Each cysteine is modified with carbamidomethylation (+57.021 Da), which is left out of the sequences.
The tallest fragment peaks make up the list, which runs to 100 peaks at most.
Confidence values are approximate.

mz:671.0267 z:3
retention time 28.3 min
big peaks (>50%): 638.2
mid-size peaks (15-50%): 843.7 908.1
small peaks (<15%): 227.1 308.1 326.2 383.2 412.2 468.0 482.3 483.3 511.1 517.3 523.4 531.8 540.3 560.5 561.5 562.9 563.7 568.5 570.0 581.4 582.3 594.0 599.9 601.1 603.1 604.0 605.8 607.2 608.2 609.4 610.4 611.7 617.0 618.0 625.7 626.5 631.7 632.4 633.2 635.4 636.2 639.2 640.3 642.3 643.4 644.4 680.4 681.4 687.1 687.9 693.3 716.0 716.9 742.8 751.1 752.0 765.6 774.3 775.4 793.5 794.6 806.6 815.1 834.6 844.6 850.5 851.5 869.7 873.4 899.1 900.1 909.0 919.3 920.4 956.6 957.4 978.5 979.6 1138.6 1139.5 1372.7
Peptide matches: {"VPEGQKPHCQGIVVVHAR": "confident, 99%"}
Modifications: only the fixed ones
Molecular formula: C87H143N29O24S
Matched intensity: 62%
Measured neutral mass: 2010.058 Da
Residues whose order the peaks leave open: G4-Q5, P7-H8, V15-R18
Peak annotations:
482.3 y4
581.4 y5
680.4 y6
793.5 y7
850.5 y8
978.5 y9
1138.6 y10
570.0 y10^2
1372.7 y12
687.1 y12^2
751.1 y13^2
843.7 y15^2
908.1 y16^2
956.6 y17^2
873.4 b8
716.0 b13^2
765.6 b14^2
638.2 y11^2 or y17^3
483.3 y4 isotope
582.3 y5 isotope
681.4 y6 isotope
794.6 y7 isotope
851.5 y8 isotope
979.6 y9 isotope
1139.5 y10 isotope

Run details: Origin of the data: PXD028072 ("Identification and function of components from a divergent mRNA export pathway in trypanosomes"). The material is from Trypanosoma cruzi Dm28c. Recorded for this sample: strain: Dm28c; treatment: pull-down bait TcSub2. The peptides come from proteins digested with trypsin. The peptides were measured on LTQ Orbitrap XL ETD. Expect fragment mass errors of up to 0.5 m/z.